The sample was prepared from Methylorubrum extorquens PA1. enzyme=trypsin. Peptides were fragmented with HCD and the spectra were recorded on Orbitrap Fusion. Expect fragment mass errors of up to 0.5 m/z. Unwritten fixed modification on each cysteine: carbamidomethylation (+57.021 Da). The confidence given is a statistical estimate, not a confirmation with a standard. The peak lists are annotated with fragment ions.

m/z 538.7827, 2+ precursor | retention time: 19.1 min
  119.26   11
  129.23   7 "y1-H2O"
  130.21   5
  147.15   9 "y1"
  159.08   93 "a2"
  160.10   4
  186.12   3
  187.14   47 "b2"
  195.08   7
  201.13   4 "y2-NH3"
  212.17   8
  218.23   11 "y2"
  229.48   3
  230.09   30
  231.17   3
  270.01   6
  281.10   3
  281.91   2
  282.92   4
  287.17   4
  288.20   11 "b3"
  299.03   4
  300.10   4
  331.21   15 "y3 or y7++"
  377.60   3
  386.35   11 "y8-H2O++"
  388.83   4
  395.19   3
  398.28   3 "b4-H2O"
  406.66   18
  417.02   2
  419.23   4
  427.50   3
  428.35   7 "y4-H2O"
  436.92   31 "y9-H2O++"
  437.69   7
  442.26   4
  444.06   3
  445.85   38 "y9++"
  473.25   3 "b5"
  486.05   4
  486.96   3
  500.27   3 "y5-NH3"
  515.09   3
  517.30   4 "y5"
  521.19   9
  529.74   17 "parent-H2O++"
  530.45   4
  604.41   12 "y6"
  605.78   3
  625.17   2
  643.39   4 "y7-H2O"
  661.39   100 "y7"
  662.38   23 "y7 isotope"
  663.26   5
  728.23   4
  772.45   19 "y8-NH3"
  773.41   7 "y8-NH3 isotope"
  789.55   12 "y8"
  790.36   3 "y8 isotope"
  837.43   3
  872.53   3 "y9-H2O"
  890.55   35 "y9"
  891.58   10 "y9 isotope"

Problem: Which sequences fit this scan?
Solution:
1) SVTQGSADLAK (99%)

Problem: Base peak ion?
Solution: For m/z 661.39, the assignment is y7: the last 7 residues (GSADLAK), charge 1+.

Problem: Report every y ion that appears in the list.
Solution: y1, y2, y5, y6, y7, y8 and y9.

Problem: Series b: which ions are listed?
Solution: b2, b3 and b5.

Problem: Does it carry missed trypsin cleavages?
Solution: Zero missed sites.